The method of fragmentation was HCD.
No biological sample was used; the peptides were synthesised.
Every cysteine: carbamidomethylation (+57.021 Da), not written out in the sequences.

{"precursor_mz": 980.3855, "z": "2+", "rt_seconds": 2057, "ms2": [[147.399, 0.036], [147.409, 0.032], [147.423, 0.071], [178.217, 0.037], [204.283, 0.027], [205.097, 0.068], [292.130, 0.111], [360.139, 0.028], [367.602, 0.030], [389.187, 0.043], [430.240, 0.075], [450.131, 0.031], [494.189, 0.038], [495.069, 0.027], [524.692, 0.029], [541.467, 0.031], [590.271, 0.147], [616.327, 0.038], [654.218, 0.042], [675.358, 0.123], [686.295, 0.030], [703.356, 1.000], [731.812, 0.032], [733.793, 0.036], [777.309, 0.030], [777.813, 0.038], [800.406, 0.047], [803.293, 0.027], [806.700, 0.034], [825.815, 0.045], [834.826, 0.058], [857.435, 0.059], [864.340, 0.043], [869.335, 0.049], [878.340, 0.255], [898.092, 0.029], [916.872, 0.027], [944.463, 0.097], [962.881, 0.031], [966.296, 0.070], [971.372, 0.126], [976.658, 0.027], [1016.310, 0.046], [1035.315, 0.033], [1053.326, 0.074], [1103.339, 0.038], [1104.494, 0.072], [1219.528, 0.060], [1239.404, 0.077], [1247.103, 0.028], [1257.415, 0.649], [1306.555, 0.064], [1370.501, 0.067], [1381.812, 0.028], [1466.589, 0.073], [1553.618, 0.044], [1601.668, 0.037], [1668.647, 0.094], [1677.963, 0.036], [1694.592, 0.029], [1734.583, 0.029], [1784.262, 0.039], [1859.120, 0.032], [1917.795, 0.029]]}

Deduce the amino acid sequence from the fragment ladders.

With a charge of 2+, the precursor at m/z 980.3855 amounts to 1958.756 Da as a neutral molecule.

The y series is read from the C-terminus and starts from water plus a proton (19.018):
y1 205.097: +186.079 = W
y2 292.130: +87.033 = S
y4 494.189: +202.059 = a gap (could be A + M, or D + S, in either order)
y5 654.218: +160.029 = C(+57.02)
y ion 1016.310: +362.092 = residues not identified by this step
y ion 1103.339: +87.029 = S
y ion 1257.415: +154.076 = a gap (could be G + P, in either order)
y ion 1370.501: +113.086 = L/I
Mass difference, last y ion to MH+: 589.26 = residues not identified by this step

b series, reading in from the N-terminus, initial value a proton (1.007):
b ion 430.240: +429.233 = residues not identified by this step
b ion 590.271: +160.031 = C(+57.02)
b ion 703.356: +113.085 = L/I
b ion 800.406: +97.050 = P
b ion 857.435: +57.029 = G
b ion 944.463: +87.028 = S
b ion 1104.494: +160.031 = C(+57.02)
b ion 1219.528: +115.034 = D
b ion 1306.555: +87.027 = S
b ion 1466.589: +160.034 = C(+57.02)
b ion 1553.618: +87.029 = S
b ion 1668.647: +115.029 = D
(MH+ - H2O) less the final b ion: 273.11 = a gap (could be C(+57.02) + L/I, or S + W, in either order)

Putting the steps together: <gap 429.233>CLPGSCDSCSDSW. This is not a full sequence. Read L as L or I.

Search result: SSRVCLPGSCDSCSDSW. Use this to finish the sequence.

429.233 Da is SSRV, whose residues add up to 429.234.
The whole peptide comes to 1958.756 Da, against 1958.756 measured.

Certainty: 99%
Assignments:
y1 205.10
y2 292.13
b4 430.24
int SCDS 450.13
y4 494.19
b5 590.27
y5 654.22
a6 675.36
b6 703.36
b13²⁺ 733.79
b14²⁺ 777.31
b14²⁺ isotope 777.81
b7 800.41
b15-H2O²⁺ 825.82
b15²⁺ 834.83
b8 857.44
b16-H2O²⁺ 869.34
b16²⁺ 878.34
b9 944.46
parent-H2O²⁺ 971.37
y8 1016.31
y9 1103.34
b10 1104.49
b11 1219.53
y11-H2O 1239.40
y11 1257.42
b12 1306.56
y12 1370.50
b13 1466.59
b14 1553.62
b15 1668.65